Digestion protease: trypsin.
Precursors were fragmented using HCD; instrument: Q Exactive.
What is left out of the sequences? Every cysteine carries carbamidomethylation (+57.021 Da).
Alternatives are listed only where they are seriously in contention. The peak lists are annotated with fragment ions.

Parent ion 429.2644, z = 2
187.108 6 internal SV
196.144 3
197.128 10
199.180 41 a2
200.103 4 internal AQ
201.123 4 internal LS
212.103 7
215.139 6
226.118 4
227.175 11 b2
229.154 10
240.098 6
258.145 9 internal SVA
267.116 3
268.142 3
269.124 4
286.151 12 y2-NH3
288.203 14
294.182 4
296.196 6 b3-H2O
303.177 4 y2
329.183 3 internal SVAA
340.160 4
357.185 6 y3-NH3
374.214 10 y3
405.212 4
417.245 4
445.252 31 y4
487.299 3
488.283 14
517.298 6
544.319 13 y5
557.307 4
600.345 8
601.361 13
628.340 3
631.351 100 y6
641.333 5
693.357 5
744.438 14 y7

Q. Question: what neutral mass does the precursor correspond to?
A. The calculation (m/z − 1.00728) × 2 returns 856.514 Da.

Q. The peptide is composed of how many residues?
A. The peptide has 8 residues.

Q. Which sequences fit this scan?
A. LLSVAAQR
Confidence: 99%

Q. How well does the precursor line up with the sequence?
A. The theoretical m/z is 429.2638, which gives an error of +1.4 ppm.

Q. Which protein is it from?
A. Peptidase M28 domain-containing protein (LMXM_26_1040, E9AY83), residues 147 to 154.

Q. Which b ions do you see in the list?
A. b2.